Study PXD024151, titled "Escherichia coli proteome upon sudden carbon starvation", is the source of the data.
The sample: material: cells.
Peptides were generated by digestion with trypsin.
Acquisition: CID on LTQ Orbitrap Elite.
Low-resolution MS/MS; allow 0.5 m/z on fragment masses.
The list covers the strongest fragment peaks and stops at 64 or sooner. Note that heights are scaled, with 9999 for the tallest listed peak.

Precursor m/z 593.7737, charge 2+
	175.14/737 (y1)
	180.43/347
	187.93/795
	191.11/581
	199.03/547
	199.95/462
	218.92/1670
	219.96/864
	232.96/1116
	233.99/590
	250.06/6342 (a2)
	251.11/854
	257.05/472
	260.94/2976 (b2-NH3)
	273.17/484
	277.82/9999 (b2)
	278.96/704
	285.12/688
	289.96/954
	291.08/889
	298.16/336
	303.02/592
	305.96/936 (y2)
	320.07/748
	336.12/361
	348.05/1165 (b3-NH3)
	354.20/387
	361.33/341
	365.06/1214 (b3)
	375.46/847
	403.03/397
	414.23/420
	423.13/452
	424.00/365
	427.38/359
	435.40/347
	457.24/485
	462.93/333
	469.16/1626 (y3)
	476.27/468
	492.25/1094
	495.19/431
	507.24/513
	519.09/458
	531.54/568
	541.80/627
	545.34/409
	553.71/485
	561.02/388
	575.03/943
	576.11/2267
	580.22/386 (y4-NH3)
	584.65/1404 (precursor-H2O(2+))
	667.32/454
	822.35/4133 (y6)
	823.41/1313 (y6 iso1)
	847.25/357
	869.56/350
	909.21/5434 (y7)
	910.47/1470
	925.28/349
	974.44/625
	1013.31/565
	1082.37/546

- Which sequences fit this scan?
  NYSPQQYMR
Match confidence: 0.99